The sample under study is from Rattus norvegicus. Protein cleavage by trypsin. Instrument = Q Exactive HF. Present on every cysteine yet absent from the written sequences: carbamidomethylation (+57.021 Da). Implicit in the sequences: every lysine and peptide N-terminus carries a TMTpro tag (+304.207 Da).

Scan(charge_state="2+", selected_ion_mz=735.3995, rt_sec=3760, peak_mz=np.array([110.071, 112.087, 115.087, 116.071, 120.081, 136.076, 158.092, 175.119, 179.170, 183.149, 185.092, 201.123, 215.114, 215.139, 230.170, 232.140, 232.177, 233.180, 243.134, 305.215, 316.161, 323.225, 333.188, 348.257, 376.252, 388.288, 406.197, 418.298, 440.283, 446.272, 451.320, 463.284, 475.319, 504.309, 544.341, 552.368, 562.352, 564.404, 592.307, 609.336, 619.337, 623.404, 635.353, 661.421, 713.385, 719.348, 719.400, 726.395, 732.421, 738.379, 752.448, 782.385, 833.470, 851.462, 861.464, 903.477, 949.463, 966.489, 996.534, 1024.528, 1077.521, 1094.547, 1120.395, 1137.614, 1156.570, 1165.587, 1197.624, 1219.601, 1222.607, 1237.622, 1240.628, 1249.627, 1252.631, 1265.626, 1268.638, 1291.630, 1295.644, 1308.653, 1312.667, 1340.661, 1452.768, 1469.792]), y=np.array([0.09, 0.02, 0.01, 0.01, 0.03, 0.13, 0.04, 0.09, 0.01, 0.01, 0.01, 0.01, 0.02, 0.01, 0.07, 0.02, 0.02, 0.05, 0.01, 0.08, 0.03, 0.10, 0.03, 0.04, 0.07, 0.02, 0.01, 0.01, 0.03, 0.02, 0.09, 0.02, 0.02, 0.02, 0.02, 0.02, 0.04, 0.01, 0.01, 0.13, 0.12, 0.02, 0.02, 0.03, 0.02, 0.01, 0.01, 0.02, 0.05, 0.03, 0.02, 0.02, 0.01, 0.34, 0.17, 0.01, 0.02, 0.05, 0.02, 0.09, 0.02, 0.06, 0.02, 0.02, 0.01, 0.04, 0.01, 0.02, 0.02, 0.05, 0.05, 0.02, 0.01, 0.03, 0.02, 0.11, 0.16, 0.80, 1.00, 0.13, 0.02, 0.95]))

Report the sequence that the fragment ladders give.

Taking the precursor at m/z 735.3995 with its charge of 2+, we get a neutral mass of 1468.784 Da.

y ions in order from the C-terminus, measured from water plus a proton (19.018):
y1 175.119: +156.101 = R
y2 232.140: +57.021 = G
y3 333.188: +101.048 = T
y4 446.272: +113.084 = L/I
y5 609.336: +163.064 = Y
y6 738.379: +129.043 = E
y7 851.462: +113.083 = L/I
y8 966.489: +115.027 = D
y9 1094.547: +128.058 = Q
From: last y ion; to: whole peptide (MH+); difference: 375.24 = A with the terminal +304.21

We read the b series from the N-terminus, starting from a proton (1.007):
b1 376.252: +375.245 = A with the terminal +304.21
b2 504.309: +128.057 = Q
b3 619.337: +115.028 = D
b4 732.421: +113.084 = L/I
b5 861.464: +129.043 = E
b6 1024.528: +163.064 = Y
b7 1137.614: +113.086 = L/I
Whole peptide (MH+, less water) minus the last b ion: 314.17 = a gap, left open

matched_peptide = AQDLEYLTGR; calculated_mass = 1468.785 Da. The mass differences alone cannot distinguish L from I.

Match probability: 0.99
Peak identities:
precursor 1469.792
y7 851.462
b5 861.464
y5 609.336
Imm-Y 136.076
b3 619.337
y1 175.119
b6 1024.528
intact tag 305.215
b1 376.252
y9 1094.547
b4 732.421
y8 966.489
a1 348.257
y1-NH3 158.092
y6 738.379
y3-NH3 316.161
y3 333.188
b7 1137.614
y4 446.272
y2 232.140
b2 504.309
precursor-H2O(2+) 726.395
Imm-R-NH3 112.087
y2-NH3 215.114
a6 996.534
y8-NH3 949.463
y9-NH3 1077.521
a5 833.470
int. LEY 406.197
y5-NH3 592.307